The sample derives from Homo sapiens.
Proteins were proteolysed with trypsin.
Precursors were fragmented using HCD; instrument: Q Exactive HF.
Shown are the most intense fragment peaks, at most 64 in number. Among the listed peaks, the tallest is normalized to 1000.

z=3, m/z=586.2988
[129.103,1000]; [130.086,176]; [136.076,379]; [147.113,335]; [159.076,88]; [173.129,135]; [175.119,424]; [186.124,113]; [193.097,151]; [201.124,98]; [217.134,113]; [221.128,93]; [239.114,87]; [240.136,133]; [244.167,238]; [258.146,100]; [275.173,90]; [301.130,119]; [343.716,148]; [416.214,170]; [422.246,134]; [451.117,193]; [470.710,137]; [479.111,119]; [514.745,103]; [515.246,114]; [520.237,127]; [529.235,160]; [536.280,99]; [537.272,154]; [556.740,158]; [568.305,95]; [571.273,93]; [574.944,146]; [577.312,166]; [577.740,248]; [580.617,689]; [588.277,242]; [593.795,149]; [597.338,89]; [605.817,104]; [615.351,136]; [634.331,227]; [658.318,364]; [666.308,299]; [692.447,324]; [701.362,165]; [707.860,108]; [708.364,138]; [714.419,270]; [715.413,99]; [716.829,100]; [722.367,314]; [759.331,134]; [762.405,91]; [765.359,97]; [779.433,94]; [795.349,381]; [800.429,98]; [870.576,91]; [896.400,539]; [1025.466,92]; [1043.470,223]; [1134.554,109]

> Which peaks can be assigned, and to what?
- 147.113: y1+ +K
- 275.173: y2+ +Q
- 422.246: y3+ +F
- 537.272: y4+ +D
- 666.308: y5+ +E
- 795.349: y6+ +E
- 896.400: y7+ +T
- 1043.470: y8+ +F
- 129.103: b2++ +KK
- 615.351: b6+
- 714.419: b7+ +V
- 130.086: y1-NH3+
- 258.146: y2-NH3+
- 520.237: y4-NH3+
- 1025.466: y8-H2O+
- 597.338: b6-H2O+
- 580.617: parent-NH3+++

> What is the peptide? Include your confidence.
KKAEGTVFTEEDFQK
Probability correct: 0.99

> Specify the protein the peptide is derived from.
Active regulator of SIRT1 (RPS19BP1, Q86WX3), residues 114 to 128.